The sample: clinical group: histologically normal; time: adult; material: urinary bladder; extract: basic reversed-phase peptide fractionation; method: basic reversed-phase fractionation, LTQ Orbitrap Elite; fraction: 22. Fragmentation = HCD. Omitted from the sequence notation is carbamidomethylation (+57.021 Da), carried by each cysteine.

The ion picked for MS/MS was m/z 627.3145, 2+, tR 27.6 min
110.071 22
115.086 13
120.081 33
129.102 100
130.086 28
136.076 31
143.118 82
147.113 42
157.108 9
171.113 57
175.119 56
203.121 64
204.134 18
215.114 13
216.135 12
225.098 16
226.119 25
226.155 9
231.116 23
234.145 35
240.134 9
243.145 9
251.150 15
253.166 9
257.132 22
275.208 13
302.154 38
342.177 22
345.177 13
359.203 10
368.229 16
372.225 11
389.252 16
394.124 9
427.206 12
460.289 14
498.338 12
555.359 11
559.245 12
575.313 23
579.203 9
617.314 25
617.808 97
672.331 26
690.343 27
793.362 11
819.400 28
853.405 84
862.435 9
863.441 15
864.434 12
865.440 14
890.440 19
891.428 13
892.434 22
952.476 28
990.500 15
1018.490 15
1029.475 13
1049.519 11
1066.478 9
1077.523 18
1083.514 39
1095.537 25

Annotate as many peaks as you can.
y1 (147.113), y2 (275.208), y3 (389.252), y4 (460.289), y5 (575.313), y6 (690.343), y7 (853.405), y7^2+ (427.206), y8 (952.476), y9 (1083.514), b2 (171.113), b3 (302.154), y1-H2O (129.102), y1-NH3 (130.086), y3-NH3 (372.225), y6-H2O (672.331), a2 (143.118), int(YDD) (394.124), Y immonium (136.076)

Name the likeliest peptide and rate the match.
AVMVYDDANKK
Estimated probability: 99%

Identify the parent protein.
Protein enabled homolog (ENAH, Q8N8S7), residues 12 to 22.